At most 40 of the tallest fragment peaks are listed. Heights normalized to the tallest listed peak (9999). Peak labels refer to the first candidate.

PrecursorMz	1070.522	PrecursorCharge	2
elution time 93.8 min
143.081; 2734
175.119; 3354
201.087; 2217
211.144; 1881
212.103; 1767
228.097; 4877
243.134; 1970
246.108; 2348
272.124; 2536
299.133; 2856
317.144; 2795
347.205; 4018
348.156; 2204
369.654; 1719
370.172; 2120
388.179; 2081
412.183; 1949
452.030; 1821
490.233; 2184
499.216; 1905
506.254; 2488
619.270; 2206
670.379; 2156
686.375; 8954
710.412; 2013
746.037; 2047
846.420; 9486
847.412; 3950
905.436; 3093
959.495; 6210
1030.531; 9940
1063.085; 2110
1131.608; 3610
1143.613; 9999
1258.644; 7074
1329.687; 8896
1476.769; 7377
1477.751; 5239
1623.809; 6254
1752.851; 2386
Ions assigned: 1143.613 [y10], 1030.531 [y9], 846.420 [y7], 686.375 [y6], 1329.687 [y12], 1476.769 [y13], 1258.644 [y11], 1623.809 [y14], 959.495 [y8], 228.097 [b3-18], 347.205 [y3], 175.119 [y1], 299.133 [b4-18], 317.144 [b4], 143.081 [int(AA)], 272.124 [int(AAE)], 1752.851 [y15], 246.108 [b3], 201.087 [int(AE)], 348.156 [int(AEF)], 370.172 [b5-18], 388.179 [b5], 243.134 [int(LE)], 499.216 [b6-18], 211.144 [int(PL)]
Likeliest peptide: SSAAAEFFADIALC[Carbamidomethyl]PLEATR
P(correct): 0.99
Not ruled out: n/a
Mods: carbamidomethylation on C14 | Formula: C94H146N24O31S | Theoretical neutral mass: 2139.0307 Da | Explained intensity: 75% | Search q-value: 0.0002 | Protein: Mitochondrial phosphate carrier protein (MMYC01_208974, A0A175VVD3) | Position in protein: 132-151 | Species: Madurella mycetomatis | Measured neutral mass: 2139.029 Da | Termini: one end was not made by the enzyme | Order not fixed by the main ion series: S1-A3, P15-E17, A18-T19

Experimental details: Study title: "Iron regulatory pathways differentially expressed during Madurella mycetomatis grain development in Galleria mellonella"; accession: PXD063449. The sample was prepared from Madurella mycetomatis. Sample details: strain: MM55; material: mycelia; treatment: iron limitation; time: 7 days; medium: iron-deplete yeast nitrogen base with glucose and glutamine, pH 6.5; extract: SDS lysate, FASP tryptic digest. The digest was prepared with trypsin. How were the spectra acquired? On Q Exactive, using HCD.